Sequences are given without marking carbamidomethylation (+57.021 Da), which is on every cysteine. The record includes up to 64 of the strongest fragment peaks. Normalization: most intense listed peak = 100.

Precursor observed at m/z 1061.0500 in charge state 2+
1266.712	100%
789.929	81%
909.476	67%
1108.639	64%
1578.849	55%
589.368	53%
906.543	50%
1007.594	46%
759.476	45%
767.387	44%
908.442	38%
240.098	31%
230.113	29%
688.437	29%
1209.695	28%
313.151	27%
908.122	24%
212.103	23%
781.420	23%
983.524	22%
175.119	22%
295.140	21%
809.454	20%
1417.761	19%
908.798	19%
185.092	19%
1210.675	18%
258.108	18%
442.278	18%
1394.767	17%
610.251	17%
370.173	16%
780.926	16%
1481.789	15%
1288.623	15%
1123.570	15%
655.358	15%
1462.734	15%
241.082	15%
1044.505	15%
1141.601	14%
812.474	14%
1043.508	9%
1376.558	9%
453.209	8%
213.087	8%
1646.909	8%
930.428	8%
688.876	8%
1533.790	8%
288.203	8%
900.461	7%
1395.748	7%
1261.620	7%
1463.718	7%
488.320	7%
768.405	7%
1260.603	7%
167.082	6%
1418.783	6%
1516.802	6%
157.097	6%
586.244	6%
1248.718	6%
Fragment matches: 175.119 -> y1 +R, 288.203 -> y2 +L, 488.320 -> y4 +SI, 589.368 -> y5 +T, 688.437 -> y6 +V, 759.476 -> y7 +A, 906.543 -> y8 +F, 1007.594 -> y9 +T, 1108.639 -> y10 +T, 1209.695 -> y11 +T, 1266.712 -> y12 +G, 1394.767 -> y13 +Q, 1481.789 -> y14 +S, 1578.849 -> y15 +P, 789.929 -> y15++, 688.876 -> y13-H2O++, 780.926 -> y15-H2O++, 781.420 -> y15-NH3++, 909.476 -> y17-H2O++, 908.442 -> b17-H2O++, 157.097 -> internal PS-CO, 167.082 -> internal PS-H2O, 185.092 -> internal PS, 230.113 -> internal QE-CO, 240.098 -> internal QE-H2O, 258.108 -> internal QE, 295.140 -> internal PSQ-H2O, 313.151 -> internal PSQ, 370.173 -> internal PSQG
Sequence: [Acetyl]-SRQEPSQGTTTFAVTSILR 99%
Precursor error: -0.4 ppm
Intensity explained: 67%
Observed mass: 2120.085 Da
Residues the ladder does not order: S1-E4, S16-I17

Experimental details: The biological source of the sample is Homo sapiens. Recorded for this sample: material: colon mucosa biopsy (sigmoid); clinical group: ulcerative colitis (non-inflamed tissue); method: nanoLC C18, Q Exactive Plus, positive DDA, label-free. Which fragmentation method? HCD.